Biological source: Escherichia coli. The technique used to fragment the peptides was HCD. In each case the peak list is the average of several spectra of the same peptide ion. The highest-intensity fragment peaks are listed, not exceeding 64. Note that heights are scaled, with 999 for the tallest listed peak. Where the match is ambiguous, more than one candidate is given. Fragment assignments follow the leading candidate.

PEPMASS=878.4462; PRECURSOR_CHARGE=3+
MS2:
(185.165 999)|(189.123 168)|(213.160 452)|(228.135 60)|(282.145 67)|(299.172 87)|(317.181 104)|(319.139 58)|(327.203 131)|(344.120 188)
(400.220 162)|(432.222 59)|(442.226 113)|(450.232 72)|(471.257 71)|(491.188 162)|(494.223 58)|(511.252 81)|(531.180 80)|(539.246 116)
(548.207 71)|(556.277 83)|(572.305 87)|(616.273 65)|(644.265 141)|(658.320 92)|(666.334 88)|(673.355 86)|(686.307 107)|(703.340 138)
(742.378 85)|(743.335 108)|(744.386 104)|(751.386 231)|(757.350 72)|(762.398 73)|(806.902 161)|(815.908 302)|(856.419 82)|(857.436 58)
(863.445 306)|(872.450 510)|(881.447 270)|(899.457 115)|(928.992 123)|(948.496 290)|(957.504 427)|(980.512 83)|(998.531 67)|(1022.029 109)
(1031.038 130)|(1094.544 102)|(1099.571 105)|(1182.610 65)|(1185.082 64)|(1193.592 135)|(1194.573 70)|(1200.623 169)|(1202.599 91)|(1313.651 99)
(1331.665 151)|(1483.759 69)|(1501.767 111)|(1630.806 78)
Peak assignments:
213.16 → b2
327.20 → b3
442.23 → b4
556.28 → b5
703.34 → b6
1022.03 → b19^2
666.33 → y12-17^2
1501.77 → y14-17
751.39 → y14-17^2
1630.81 → y15-17
815.91 → y15-17^2
928.99 → y17-17^2
957.50 → y18-17^2
1031.04 → y19-17^2
1202.60 → y22-17^2
539.25 → b5-17
686.31 → b6-17
743.34 → b7-17
856.42 → b8-17
1099.57 → b21-17^2
185.17 → a2
872.45 → parent-18^3
228.14 → internal-IN
319.14 → internal-NFG
344.12 → internal-NDN
432.22 → internal-NFGI
491.19 → internal-NDNF
857.44 → b8-17 iso1
Putative IDs:
#1 VINDNFGIIEGLM[+15.9949]TTVHATTATQK[+43.0058] (prob. 90%)
Modified residues: oxidation on M13 and carbamylation on K24
Calculated mass: 2632.3167 Da
Bond coverage: 6 of 23
From protein: Glyceraldehyde-3-phosphate dehydrogenase A (gapA, P0A9B2)
Protein's organism: Escherichia coli